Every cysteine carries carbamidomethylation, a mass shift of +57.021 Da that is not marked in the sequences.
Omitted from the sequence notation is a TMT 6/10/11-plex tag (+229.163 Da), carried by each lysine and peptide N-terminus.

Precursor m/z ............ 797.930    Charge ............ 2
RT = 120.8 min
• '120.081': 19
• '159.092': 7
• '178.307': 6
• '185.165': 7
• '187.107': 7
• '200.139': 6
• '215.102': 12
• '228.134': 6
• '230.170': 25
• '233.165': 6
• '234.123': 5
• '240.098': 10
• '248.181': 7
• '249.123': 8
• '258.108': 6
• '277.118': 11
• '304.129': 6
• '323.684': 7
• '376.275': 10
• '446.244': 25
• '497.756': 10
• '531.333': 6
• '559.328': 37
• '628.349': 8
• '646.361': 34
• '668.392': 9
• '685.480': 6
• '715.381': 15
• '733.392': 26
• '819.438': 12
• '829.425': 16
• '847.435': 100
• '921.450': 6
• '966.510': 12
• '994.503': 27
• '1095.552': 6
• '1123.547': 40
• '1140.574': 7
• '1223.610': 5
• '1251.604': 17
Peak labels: 446.24 (b2); 559.33 (b3); 646.36 (b4); 733.39 (b5); 847.44 (b6); 994.50 (b7); 1123.55 (b8); 1251.60 (b9); 628.35 (b4-H2O); 715.38 (b5-H2O); 829.43 (b6-H2O); 531.33 (a3); 819.44 (a6); 966.51 (a7); 1095.55 (a8); 1223.61 (a9); 200.14 (int(QV-CO)); 228.13 (int(QV)); 240.10 (int(EQ-H2O)); 249.12 (int(FE-CO)); 258.11 (int(EQ)); 277.12 (int(FE)); 120.08 (imm F); 230.17 (intact tag)
Assignment: SELSSNFEQVIL
Est. probability: 0.99
Modifications: only the fixed ones
Molecular formula: C68[13C]4H116N15[15N]O24
Bonds covered: 8 of 11
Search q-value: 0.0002
Protein: Annexin A4 (Anxa4, P97429)
Residues: 70-81
Species: Mus musculus
Observed mass: 1593.845 Da
Order not shown by the fragments: S1-E2, V10-L12

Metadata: The origin of the sample is Mus musculus. Sample details: material: jejunal tissue. Digest: trypsin. Instrument = Orbitrap Fusion Lumos; fragmentation = HCD.